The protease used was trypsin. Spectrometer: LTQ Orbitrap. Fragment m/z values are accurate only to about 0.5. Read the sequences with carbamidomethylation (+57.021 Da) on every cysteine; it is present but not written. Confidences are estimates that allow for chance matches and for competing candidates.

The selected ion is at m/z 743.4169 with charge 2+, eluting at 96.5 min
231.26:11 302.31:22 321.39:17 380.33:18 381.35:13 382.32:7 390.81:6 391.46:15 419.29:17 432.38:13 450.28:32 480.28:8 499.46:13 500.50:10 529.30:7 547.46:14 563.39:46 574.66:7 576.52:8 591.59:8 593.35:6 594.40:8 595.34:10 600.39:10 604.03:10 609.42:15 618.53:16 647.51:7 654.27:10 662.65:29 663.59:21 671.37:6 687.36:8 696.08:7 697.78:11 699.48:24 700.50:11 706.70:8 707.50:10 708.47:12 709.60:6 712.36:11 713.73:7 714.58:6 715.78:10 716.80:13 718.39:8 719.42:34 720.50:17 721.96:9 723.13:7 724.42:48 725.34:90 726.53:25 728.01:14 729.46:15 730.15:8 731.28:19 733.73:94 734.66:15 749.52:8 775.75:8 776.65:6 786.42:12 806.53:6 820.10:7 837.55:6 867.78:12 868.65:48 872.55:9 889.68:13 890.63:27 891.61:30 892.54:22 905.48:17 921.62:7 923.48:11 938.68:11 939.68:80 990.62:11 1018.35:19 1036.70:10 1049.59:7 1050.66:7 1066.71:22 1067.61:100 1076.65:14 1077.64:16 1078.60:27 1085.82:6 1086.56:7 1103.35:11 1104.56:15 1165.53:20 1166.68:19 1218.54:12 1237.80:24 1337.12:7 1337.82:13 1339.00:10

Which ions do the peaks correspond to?
868.65 is y8 | 939.68 is y9 +A | 1067.61 is y10 +Q | 1237.80 is y12 +AV | 419.29 is b4 | 547.46 is b5 +Q | 618.53 is b6 +A | 731.28 is b7 +L | 921.62 is y9-H2O | 1049.59 is y10-H2O | 1050.66 is y10-NH3 | 231.26 is b2-H2O | 302.31 is b3-H2O | 529.30 is b5-H2O | 600.39 is b6-H2O

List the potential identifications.
* FTAVQALSVIESSK[+6.0201] | 99%

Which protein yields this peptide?
RNA cytidine acetyltransferase (KRE33, P53914), residues 796 to 809.

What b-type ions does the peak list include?
b4, b5, b6 and b7.

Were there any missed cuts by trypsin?
None.